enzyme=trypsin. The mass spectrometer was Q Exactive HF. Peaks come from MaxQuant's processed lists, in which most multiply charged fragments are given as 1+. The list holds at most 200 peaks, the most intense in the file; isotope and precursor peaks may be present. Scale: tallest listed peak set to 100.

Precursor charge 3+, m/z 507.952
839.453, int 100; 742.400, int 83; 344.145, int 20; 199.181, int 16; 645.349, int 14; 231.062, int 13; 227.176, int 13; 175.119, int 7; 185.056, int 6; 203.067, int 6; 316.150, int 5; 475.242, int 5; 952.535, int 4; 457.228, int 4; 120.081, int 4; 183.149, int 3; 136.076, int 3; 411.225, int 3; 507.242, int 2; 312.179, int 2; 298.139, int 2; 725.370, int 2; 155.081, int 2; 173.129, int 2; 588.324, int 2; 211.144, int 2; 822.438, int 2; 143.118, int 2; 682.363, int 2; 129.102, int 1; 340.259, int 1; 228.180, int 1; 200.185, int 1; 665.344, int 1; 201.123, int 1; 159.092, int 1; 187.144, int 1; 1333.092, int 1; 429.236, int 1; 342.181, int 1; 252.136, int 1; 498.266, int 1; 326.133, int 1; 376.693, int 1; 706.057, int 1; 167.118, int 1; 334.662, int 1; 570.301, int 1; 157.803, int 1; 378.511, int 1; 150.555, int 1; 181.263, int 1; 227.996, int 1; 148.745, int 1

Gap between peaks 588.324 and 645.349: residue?
The interval measures 57.025 and matches glycine (G), residue mass 57.021.

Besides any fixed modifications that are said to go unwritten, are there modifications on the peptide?
No modification to report.

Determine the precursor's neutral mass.
It comes to 1520.834 Da, via (m/z − 1.00728) × 3.

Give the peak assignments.
y1 +R 175.12, y2 +H 312.18, y3 +Y 475.24, y4 +I 588.32, y5 +G 645.35, y6 +P 742.40, y7 +P 839.45, y8 +L 952.54, b2 +DD 231.06, b3 +L 344.15, b4 +I 457.23, y6-NH3 725.37, b3-H2O 326.13, a2 203.07, a3 316.15, a4 429.24, internal PG 155.08, internal LP-CO 183.15, internal LI-CO 199.18, internal LP 211.14, internal LI 227.18, internal PPG 252.14, internal LII 340.26, internal PPGIYH 665.34, imm. Y 136.08, internal LI-CO isotope 200.19, internal LI isotope 228.18

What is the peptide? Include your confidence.
DDLIILPPGIYHR - 0.99

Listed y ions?
y1, y2, y3, y4, y5, y6, y7 and y8.

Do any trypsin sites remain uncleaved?
No.

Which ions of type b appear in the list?
b2, b3 and b4.